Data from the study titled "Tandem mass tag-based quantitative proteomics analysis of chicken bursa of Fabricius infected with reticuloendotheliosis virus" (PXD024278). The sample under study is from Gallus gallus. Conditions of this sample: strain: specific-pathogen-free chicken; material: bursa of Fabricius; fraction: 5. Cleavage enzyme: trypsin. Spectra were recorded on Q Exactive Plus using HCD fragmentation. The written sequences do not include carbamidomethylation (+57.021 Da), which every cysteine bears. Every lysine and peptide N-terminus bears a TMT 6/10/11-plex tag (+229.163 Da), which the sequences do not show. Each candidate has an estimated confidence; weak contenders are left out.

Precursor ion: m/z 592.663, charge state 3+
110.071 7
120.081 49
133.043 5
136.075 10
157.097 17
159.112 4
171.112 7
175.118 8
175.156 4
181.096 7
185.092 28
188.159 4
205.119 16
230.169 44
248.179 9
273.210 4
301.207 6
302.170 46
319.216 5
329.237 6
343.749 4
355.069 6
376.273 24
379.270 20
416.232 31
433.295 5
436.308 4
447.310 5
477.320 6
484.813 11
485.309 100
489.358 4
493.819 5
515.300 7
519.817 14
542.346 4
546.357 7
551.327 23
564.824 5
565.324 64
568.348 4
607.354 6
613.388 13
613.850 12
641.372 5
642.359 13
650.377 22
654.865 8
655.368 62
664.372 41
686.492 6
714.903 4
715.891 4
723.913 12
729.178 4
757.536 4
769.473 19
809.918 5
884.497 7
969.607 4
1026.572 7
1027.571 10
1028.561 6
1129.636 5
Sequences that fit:
* VKAPDCPTFPSV (confident)
Modifications: only the fixed ones
Calculated monoisotopic mass: 1774.9693 Da
Matched intensity: 58%
Source protein: Secreted frizzled-related protein 1 (SFRP1, Q9DEQ4)
Taxon: Gallus gallus
Peak assignments: 205.119 y2, 302.170 y3, 329.237 b1, 686.492 b2, 343.749 b2++, 757.536 b3, 379.270 b3++, 969.607 b5, 485.309 b5++, 1129.636 b6, 565.324 b6++, 613.850 b7++, 664.372 b8++, 655.368 b8-H2O++, 157.097 internal PS-CO, 185.092 internal PS, 120.081 immonium F, 133.043 immonium C(cam), 230.169 whole tag